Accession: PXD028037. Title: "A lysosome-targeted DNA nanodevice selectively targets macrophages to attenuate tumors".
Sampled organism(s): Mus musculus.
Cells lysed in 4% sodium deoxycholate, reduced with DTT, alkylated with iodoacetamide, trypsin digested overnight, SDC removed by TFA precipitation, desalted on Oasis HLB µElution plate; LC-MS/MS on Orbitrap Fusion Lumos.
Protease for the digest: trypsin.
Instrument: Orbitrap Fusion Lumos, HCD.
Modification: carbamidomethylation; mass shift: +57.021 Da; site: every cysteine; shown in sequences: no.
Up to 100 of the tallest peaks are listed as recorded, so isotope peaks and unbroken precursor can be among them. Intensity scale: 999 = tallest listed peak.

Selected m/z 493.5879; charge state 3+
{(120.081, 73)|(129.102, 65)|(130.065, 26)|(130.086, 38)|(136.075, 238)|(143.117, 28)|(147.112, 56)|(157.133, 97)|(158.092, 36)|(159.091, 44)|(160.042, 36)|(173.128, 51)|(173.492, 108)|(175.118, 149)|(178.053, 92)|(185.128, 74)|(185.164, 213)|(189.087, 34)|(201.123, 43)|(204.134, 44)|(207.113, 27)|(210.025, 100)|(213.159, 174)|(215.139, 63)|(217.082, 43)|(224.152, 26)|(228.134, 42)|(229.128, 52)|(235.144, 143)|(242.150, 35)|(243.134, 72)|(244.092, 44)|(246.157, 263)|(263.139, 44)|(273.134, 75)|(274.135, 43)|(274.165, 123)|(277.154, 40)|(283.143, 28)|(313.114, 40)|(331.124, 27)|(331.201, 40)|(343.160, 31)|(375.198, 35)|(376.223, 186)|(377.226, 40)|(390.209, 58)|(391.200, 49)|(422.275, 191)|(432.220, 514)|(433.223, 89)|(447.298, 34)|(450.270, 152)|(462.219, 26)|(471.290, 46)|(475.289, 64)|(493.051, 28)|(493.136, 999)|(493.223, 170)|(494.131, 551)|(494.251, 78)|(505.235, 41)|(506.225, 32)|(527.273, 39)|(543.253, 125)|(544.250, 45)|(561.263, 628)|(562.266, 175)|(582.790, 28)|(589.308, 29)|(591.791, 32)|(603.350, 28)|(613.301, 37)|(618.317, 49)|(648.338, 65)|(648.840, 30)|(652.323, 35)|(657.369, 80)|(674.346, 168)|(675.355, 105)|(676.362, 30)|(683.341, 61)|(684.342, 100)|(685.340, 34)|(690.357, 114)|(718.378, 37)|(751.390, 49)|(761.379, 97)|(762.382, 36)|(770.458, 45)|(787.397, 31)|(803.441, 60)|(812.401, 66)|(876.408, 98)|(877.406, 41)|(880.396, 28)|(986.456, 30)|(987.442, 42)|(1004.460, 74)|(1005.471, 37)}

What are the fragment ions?
175.12: y1 +R; 246.16: y2 +A; 375.20: y3 +E; 432.22: y4 +G; 561.26: y5 +E; 674.35: y6 +L; 761.38: y7 +S; 876.41: y8 +D; 1004.46: y9 +Q; 213.16: b2 +VL; 376.22: b3 +Y; 475.29: b4 +V; 603.35: b5 +Q; 718.38: b6 +D; 158.09: y1-NH3; 229.13: y2-NH3; 543.25: y5-H2O; 986.46: y9-H2O; 987.44: y9-NH3; 787.40: b7-H2O; 185.16: a2; 447.30: a4; 173.13: internal-SL-CO; 201.12: internal-SL; 215.14: internal-LE-CO; 228.13: internal-VQ; 235.14: internal-YV-CO; 243.13: internal-LE; 244.09: internal-QD; 263.14: internal-YV; 277.15: internal-LY; 313.11: internal-QDS-H2O; 331.12: internal-QDS; 343.16: internal-VQD; 391.20: internal-YVQ; 506.23: internal-YVQD; 136.08: imm Y; 377.23: b3 isotope; 433.22: y4 isotope; 562.27: y5 isotope; 675.36: y6 isotope; 676.36: y6 2nd isotope; 762.38: y7 isotope; 877.41: y8 isotope; 1005.47: y9 isotope

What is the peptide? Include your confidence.
1. VLYVQDSLEGEAR | 0.99
Likely interfering peptide: ALLELQGHLDGASR/3 at m/z 493.94, with 185.13: b2; 390.21: y4; 505.24: y5; 618.32: y6; 812.40: y8